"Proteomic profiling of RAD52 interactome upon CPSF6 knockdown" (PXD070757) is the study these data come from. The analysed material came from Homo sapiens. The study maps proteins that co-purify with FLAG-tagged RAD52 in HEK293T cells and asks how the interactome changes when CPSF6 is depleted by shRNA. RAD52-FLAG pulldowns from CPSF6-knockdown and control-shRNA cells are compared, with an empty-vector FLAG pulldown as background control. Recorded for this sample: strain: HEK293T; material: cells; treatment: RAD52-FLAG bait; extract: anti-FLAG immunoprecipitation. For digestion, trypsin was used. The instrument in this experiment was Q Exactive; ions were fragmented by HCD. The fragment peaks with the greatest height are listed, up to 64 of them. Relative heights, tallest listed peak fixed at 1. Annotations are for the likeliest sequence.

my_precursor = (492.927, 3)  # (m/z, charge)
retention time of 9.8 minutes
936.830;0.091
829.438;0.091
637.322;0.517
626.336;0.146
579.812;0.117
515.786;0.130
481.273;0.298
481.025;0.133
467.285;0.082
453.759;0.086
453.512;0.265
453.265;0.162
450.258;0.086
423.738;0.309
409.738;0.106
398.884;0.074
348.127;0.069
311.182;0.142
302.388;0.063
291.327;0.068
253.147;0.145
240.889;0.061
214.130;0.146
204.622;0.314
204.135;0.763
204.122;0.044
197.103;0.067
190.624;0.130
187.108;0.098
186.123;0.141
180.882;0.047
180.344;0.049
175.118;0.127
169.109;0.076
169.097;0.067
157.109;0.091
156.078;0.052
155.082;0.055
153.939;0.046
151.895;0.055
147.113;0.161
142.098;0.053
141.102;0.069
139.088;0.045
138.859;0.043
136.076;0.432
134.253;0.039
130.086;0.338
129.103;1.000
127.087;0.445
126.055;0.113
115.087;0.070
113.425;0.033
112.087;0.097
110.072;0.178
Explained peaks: y1 +K 147.11, y2 +G 204.14, b1 +(cam)-R 214.13, b2 +P 311.18, b3 +R 467.29, b7^2 423.74, b9^2 +PS 515.79, b10^2 +Q 579.81, b11^2 +D 637.32, y1-H2O 129.10, y1-NH3 130.09, y2-H2O 186.12, y2-NH3 187.11, b3-NH3 450.26, b7-NH3 829.44, R-NH3 immonium 112.09
Possible identities:
- (cam)-RPRPPNAPSQDGK [80%]